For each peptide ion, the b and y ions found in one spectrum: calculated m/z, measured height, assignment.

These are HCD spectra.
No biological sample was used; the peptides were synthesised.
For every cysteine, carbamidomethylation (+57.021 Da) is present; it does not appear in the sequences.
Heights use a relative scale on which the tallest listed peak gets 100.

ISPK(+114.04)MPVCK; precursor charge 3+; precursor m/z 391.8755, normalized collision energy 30
[147.113,14] y1
[201.123,43] b2
[252.136,22] y4²⁺
[270.661,6] b4²⁺
[307.143,94] y2
[406.212,22] y3
[487.252,25] y7²⁺
[503.265,100] y4
[530.768,4] y8²⁺
[540.314,16] b4
[634.305,17] y5
[671.354,2] b5
[876.443,3] y6

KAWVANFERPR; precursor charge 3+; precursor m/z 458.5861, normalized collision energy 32
[175.119,5] y1
[200.139,3] b2
[214.640,1] y3²⁺
[272.172,7] y2
[409.717,2] y6²⁺
[428.273,5] y3
[445.236,15] y7²⁺
[494.770,29] y8²⁺
[557.315,1] y4
[587.809,80] y9²⁺
[623.328,100] y10²⁺
[704.384,2] y5
[818.427,3] y6
[889.464,7] y7
[988.532,3] y8

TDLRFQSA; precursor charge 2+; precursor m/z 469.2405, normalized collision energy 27
[177.087,77] y2
[217.082,67] b2
[381.201,26] b6²⁺
[424.717,23] b7²⁺
[486.267,16] b4
[608.315,30] y5
[633.336,28] b5
[721.399,100] y6
[761.394,96] b6
[836.426,32] y7
[848.426,24] b7

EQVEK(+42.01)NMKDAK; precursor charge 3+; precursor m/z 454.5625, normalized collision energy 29
[147.113,22] y1
[218.150,100] y2
[258.108,10] b2
[296.660,2] y5²⁺
[333.177,12] y3
[353.681,7] y6²⁺
[438.734,47] y7²⁺
[461.272,11] y4
[503.255,75] y8²⁺
[552.790,81] y9²⁺
[592.312,10] y5
[706.355,23] y6
[876.461,14] y7
[1005.503,5] y8

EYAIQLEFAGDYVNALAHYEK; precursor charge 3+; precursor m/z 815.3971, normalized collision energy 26
[147.113,3] y1
[276.155,4] y2
[293.113,35] b2
[364.150,65] b3
[439.219,12] y3
[473.243,5] y8²⁺
[477.234,16] b4
[522.777,2] y9²⁺
[576.278,15] y4
[604.309,3] y10²⁺
[605.293,11] b5
[647.315,16] y5
[661.822,2] y11²⁺
[690.333,23] y12²⁺
[718.377,8] b6
[725.852,28] y13²⁺
[760.399,10] y6
[799.386,52] y14²⁺
[831.436,9] y7
[847.420,4] b7
[863.907,70] y15²⁺
[920.449,100] y16²⁺
[945.479,25] y8
[984.479,98] y17²⁺
[994.488,2] b8
[1041.021,34] y18²⁺
[1044.547,12] y9
[1076.539,34] y19²⁺
[1207.611,10] y10
[1237.573,2] b11
[1322.638,4] y11
[1379.659,14] y12
[1450.696,8] y13
[1597.765,5] y14

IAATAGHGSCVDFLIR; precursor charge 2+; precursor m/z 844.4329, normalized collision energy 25
[175.119,37] y1
[185.128,10] b2
[256.166,7] b3
[548.355,61] y4
[602.301,54] y10²⁺
[622.331,48] b7
[630.811,25] y11²⁺
[663.382,7] y5
[666.330,29] y12²⁺
[679.352,22] b8
[716.854,82] y13²⁺
[752.372,90] y14²⁺
[766.384,7] b9
[787.891,31] y15²⁺
[922.482,19] y7
[1009.514,25] y8
[1066.535,100] y9
[1140.510,43] b12
[1203.594,45] y10
[1260.615,66] y11
[1287.579,9] b13
[1331.652,32] y12
[1513.747,20] b15

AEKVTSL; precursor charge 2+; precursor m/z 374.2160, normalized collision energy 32
[132.102,100] y1
[201.087,34] b2
[219.134,57] y2
[320.182,13] y3
[329.182,8] b3
[419.250,3] y4
[428.250,23] b4
[547.345,50] y5
[616.330,13] b6
[676.388,13] y6

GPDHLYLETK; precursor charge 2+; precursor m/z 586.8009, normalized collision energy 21
[147.113,16] y1
[155.081,6] b2
[248.160,100] y2
[270.108,8] b3
[377.203,10] y3
[407.167,15] b4
[452.250,34] y7²⁺
[490.287,10] y4
[509.764,16] y8²⁺
[513.748,5] b9²⁺
[520.251,26] b5
[558.290,12] y9²⁺
[653.350,28] y5
[683.315,15] b6
[766.435,18] y6
[796.399,13] b7
[903.493,13] y7
[925.441,75] b8
[1018.520,9] y8
[1026.489,15] b9

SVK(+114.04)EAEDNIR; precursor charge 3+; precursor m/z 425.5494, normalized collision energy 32
[175.119,31] y1
[187.108,26] b2
[215.126,2] b3²⁺
[288.203,24] y2
[315.166,13] b5²⁺
[402.246,59] y3
[429.246,10] b3
[517.273,100] y4
[544.770,12] y8²⁺
[558.288,3] b4
[646.315,65] y5
[717.353,74] y6
[846.395,39] y7

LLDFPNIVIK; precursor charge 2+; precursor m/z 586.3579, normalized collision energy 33
[147.113,8] y1
[227.175,34] b2
[260.197,7] y2
[342.202,38] b3
[359.265,14] y3
[415.760,5] y7²⁺
[472.349,5] y4
[489.271,1] b4
[683.445,80] y6
[700.366,3] b6
[830.513,41] y7
[912.519,2] b8
[945.540,100] y8
[1058.625,19] y9

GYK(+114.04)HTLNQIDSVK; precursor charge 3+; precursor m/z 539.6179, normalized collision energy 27
[147.113,34] y1
[221.092,14] b2
[333.213,36] y3
[351.172,9] b5²⁺
[402.217,9] y7²⁺
[407.714,33] b6²⁺
[448.240,64] y4
[463.230,10] b3
[464.735,28] b7²⁺
[528.765,31] b8²⁺
[561.324,79] y5
[577.812,28] y10²⁺
[585.307,9] b9²⁺
[600.289,14] b4
[642.820,12] b10²⁺
[686.336,10] b11²⁺
[689.383,52] y6
[698.881,88] y11²⁺
[701.337,14] b5
[780.412,17] y12²⁺
[803.426,100] y7
[814.421,17] b6
[916.510,12] y8
[928.464,9] b7
[1017.557,12] y9
[1056.522,7] b8
[1154.616,5] y10